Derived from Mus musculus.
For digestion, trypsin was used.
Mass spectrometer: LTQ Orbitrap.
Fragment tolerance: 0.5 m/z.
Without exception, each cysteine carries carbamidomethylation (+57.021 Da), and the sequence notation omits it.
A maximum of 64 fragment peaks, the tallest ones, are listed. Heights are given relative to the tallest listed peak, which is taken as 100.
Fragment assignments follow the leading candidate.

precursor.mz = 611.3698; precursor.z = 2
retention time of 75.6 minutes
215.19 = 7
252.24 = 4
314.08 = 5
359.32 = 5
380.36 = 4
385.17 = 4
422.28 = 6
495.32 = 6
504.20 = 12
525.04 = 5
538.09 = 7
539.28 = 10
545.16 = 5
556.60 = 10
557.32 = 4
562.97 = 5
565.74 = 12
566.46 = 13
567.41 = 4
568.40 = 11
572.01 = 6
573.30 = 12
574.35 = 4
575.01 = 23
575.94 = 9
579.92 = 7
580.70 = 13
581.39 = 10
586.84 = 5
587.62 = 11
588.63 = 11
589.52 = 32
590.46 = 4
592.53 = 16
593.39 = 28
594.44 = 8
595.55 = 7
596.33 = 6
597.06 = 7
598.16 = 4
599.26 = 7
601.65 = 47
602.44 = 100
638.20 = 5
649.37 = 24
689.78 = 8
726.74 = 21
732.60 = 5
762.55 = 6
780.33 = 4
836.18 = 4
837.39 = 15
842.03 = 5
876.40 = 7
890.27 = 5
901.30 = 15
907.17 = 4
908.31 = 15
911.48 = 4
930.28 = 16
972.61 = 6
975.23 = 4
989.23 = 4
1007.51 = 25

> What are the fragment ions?
p-H2O++: 602.44
y9: 1007.51
y8: 908.31
y7: 837.39
y4: 566.46
y9++: 504.20
b2: 215.19
b3: 314.08
b7-H2O: 638.20
y3: 380.36
b4: 385.17
y6: 780.33
y4 isotope: 567.41

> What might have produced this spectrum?
TLVAGTIWNLK(+6)
Confidence in the match: 99%